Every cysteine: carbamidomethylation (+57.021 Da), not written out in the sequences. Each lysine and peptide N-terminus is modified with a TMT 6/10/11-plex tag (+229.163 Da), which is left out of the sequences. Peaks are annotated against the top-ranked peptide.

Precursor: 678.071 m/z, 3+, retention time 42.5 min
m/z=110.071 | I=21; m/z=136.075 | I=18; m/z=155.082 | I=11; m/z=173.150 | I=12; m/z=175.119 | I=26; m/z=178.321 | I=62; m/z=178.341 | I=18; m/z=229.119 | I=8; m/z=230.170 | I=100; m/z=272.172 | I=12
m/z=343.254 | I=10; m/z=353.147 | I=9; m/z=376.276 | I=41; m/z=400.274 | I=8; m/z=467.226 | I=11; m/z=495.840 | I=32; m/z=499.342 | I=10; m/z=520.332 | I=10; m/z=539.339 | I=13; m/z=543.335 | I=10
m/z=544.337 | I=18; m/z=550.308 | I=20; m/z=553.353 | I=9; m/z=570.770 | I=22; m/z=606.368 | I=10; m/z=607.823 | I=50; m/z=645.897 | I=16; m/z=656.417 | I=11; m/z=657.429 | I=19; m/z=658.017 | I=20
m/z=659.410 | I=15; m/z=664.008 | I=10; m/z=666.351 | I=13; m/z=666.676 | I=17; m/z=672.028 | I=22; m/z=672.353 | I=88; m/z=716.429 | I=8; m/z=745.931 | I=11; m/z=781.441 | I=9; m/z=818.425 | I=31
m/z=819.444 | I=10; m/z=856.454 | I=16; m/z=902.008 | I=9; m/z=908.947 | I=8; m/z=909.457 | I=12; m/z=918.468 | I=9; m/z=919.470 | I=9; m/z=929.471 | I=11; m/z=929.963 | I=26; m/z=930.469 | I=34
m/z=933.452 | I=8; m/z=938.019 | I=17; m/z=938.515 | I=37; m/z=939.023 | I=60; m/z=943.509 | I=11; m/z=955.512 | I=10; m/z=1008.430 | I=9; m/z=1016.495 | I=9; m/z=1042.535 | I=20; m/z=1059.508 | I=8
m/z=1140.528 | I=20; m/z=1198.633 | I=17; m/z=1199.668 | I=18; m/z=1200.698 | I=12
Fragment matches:
230.170	cleaved tag
376.276	y_1+
495.840	y_5++
1042.535	b_8+
745.931	y_10++
343.254	b_1+
520.332	y_3+
553.353	y_6++
781.441	y_11++
Proposed sequence: LQAANAEDIKSGK (90%)
Formula: C80[13C]12H157N20[15N]3O27; Intensity explained: 19%; Bonds covered: 7 of 12; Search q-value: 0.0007; Source protein: Nucleobindin-1 (NUCB1, Q02818); Organism: Homo sapiens; Measured neutral mass: 2031.191 Da; Order not fixed by the main ion series: A4-E7, I9-K10, S11-G12

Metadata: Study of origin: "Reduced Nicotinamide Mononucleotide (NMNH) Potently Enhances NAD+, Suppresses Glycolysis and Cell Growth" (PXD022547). Organism(s): Homo sapiens. Sample details: material: cultured cells. The proteins had been digested by trypsin. Which instrument and fragmentation? Orbitrap Fusion Lumos and HCD.